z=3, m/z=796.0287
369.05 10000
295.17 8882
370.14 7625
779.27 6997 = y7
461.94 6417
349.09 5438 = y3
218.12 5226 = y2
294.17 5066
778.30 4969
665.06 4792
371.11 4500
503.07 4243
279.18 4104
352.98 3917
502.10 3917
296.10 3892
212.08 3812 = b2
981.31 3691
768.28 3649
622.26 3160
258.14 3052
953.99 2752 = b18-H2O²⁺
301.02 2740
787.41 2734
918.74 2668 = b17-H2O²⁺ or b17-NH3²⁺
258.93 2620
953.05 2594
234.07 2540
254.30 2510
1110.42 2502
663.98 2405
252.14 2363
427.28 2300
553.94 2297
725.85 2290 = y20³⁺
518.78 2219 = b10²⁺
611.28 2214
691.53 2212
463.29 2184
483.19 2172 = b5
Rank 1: NPTGLTEEGHYSSAYDMAIMAK
Reliability: 0.90
Modified residues: none
Chemical formula: C102H156N26O36S2
Theoretical neutral mass: 2385.0617 Da
Matched intensity: 22%
Cleavages seen: 6 of 21
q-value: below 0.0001
Source protein: D-alanyl-D-alanine carboxypeptidase DacF (dacF, P38422)
Species: Bacillus subtilis
Stretches of unproven order: N1-P2, T3-L5, T6-H10, Y11-Y15, D16-I19, A21-K22

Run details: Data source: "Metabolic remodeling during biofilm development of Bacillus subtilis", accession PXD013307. The material is from Bacillus subtilis subsp. subtilis NCIB 3610 = ATCC 6051 = DSM 10. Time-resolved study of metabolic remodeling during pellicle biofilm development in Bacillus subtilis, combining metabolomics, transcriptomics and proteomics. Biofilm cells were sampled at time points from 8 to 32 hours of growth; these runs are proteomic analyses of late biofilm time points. Conditions of this sample: strain: NCIB 3610; material: pellicle biofilm cells; time: 32 h. The digestion used trypsin. Fragmentation | HCD. Fragment masses are of low resolution, good to about 0.5 m/z.